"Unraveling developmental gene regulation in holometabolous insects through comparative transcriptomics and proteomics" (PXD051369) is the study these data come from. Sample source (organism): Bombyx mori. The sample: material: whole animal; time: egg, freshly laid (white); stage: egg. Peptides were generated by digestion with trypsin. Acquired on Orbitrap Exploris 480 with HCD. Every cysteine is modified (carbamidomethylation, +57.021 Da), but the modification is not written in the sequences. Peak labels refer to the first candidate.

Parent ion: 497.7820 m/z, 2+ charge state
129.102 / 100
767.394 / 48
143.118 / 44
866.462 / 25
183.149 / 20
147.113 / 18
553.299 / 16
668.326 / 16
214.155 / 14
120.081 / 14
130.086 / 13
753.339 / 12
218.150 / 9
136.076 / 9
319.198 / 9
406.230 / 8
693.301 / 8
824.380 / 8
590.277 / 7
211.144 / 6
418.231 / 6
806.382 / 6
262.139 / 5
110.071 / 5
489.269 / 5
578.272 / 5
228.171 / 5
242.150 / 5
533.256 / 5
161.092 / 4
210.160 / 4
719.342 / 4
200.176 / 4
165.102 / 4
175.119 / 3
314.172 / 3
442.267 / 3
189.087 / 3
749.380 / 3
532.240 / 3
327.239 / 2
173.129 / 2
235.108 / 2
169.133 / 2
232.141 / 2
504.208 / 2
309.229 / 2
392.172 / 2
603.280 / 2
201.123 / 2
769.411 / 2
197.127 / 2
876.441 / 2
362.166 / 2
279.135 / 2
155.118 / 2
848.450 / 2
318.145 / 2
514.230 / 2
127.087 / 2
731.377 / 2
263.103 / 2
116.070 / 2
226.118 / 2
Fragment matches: 147.113 y1 | 218.150 y2 | 319.198 y3 | 406.230 y4 | 553.299 y5 | 668.326 y6 | 767.394 y7 | 866.462 y8 | 228.171 b2 | 327.239 b3 | 442.267 b4 | 848.450 b8 | 129.102 y1-H2O | 130.086 y1-NH3 | 201.123 y2-NH3 | 749.380 y7-H2O | 210.160 b2-H2O | 211.144 b2-NH3 | 309.229 b3-H2O | 200.176 a2 | 489.269 prec-NH3++ | 161.092 int(ST-CO) | 189.087 int(ST) | 235.108 int(FS) | 263.103 int(DF) | 314.172 int(VVD) | 120.081 imm F
Possible peptides:
#1 KVVDFSTAK [very high]
Modifications: none; Chemical formula: C45H75N11O14; Theoretical neutral mass: 993.5495 Da; Precursor error: -0.0 ppm; Explained intensity: 61%; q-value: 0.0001; From protein: Rab1 protein (rabB, O16143); Position in protein: 129-137; Species: Bombyx mori